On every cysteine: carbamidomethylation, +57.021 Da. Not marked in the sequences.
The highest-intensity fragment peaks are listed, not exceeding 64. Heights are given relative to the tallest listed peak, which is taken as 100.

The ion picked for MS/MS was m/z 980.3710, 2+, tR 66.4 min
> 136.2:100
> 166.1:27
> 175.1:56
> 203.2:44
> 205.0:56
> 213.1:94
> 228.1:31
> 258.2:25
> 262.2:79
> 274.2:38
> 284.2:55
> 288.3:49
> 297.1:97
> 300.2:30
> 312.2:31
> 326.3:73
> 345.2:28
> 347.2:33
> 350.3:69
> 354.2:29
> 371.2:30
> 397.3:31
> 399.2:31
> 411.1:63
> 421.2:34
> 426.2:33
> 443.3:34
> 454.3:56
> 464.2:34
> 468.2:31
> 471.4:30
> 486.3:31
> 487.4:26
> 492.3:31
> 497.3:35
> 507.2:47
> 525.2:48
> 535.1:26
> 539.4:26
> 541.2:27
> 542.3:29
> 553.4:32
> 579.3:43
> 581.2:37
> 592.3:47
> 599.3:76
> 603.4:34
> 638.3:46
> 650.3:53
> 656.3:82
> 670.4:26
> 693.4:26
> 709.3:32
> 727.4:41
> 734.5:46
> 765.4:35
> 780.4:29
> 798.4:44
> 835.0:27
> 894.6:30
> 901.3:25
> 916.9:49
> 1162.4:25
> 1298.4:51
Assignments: 166.1 y1 +M(ox); 297.1 y2 +M; 354.2 y3 +G; 411.1 y4 +G; 542.3 y5 +M; 901.3 y10; 1162.4 y13 +GGM(ox); 203.2 b2 +SD; 274.2 b3 +A; 371.2 b4 +P; 486.3 b5 +D; 727.4 b8 +LGA; 798.4 b9 +A; 468.2 b5-H2O; 780.4 b9-H2O; 175.1 a2; 581.2 y6-H2O or b6-H2O; 599.3 b6 or y6; 638.3 b7-H2O or y7-H2O; 656.3 b7 or y7
Peptide: SDAPDLGAAGGM(ox)GGMGGMGGMM(ox) (low, 45%); SDAPDLGAAGGMGGM(ox)GGMGGMM(ox) (very low, 25%); SDAPDLGAAGGMGGMGGM(ox)GGM(ox)M (very low, 10%); SDAPDLGAAGGM(ox)GGMGGMGGM(ox)M (very low, 5%)
Observed mass: 1958.727 Da

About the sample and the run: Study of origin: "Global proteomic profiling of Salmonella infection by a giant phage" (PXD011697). Sample details: organism: Salmonella enterica serovar Typhimurium; material: cells; medium: M9CA medium with glucose. Digest: trypsin. Acquisition was done on Orbitrap Fusion Lumos. MS2 resolution: low (0.5 m/z tolerance).